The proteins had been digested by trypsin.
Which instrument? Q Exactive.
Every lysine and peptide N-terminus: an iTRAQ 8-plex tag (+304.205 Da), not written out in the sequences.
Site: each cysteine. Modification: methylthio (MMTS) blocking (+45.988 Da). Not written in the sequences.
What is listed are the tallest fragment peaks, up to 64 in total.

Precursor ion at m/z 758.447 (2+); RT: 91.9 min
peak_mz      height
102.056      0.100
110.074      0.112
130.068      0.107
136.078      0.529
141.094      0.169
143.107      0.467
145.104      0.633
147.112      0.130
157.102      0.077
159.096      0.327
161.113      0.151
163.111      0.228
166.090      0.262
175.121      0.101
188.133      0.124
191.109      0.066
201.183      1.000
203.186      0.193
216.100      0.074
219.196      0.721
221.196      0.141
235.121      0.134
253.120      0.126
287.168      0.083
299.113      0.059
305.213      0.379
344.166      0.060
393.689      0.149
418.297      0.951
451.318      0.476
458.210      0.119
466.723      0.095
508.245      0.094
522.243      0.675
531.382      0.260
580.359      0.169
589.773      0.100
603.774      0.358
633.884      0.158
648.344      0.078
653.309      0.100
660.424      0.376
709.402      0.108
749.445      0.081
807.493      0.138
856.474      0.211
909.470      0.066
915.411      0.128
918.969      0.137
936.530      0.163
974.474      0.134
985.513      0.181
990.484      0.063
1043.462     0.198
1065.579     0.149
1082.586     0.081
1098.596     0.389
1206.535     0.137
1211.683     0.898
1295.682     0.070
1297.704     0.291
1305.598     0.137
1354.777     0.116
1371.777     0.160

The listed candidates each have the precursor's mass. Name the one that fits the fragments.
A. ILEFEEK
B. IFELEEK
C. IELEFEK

Answer: A, ILEFEEK.

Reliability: high, 99%
Fragment annotation:
451.318  y1
580.359  y2
709.402  y3
856.474  y4
985.513  y5
1098.596  y6
418.297  b1
531.382  b2
660.424  b3
807.493  b4
936.530  b5
1065.579  b6
749.445  precursor-18^2
102.056  imm(E)
305.213  intact tag